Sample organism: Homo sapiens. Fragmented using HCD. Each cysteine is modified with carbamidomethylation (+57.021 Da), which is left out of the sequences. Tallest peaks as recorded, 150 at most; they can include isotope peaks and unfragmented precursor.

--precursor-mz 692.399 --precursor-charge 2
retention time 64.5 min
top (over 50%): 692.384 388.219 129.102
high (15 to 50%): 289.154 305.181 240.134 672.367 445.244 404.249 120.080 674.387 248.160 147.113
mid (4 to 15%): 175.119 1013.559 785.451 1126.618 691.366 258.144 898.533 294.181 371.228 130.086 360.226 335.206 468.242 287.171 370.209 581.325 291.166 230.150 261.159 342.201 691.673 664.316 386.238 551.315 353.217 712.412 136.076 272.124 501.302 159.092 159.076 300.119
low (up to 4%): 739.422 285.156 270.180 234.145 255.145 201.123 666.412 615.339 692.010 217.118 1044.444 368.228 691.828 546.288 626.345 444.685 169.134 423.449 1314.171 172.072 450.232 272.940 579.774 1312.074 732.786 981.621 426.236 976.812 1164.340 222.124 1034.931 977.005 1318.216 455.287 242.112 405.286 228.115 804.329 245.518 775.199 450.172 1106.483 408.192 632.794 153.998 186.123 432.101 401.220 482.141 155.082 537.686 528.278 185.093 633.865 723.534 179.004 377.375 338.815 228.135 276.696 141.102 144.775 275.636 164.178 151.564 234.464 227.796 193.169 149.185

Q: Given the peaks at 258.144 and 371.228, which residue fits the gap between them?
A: A gap of 113.084 fits leucine or isoleucine (L/I), residue mass 113.084.

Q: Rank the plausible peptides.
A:
- Q[Deamidated]KLDLLGNLPGSK - 99%

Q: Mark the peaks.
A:
147.113,y1
234.145,y2
291.166,y3
388.219,y4
501.302,y5
615.339,y6
672.367,y7
785.451,y8
898.533,y9
1013.559,y10
258.144,b2
371.228,b3
129.102,y1-H2O
130.086,y1-NH3
217.118,y2-NH3
370.209,y4-H2O
240.134,b2-H2O
353.217,b3-H2O
468.242,b4-H2O
581.325,b5-H2O
230.150,a2
242.112,internal PGS
285.156,internal LGN
342.201,internal LDL
455.287,internal LDLL

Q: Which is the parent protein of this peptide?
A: Proliferation marker protein Ki-67 (MKI67, P46013), residues 2409 to 2421.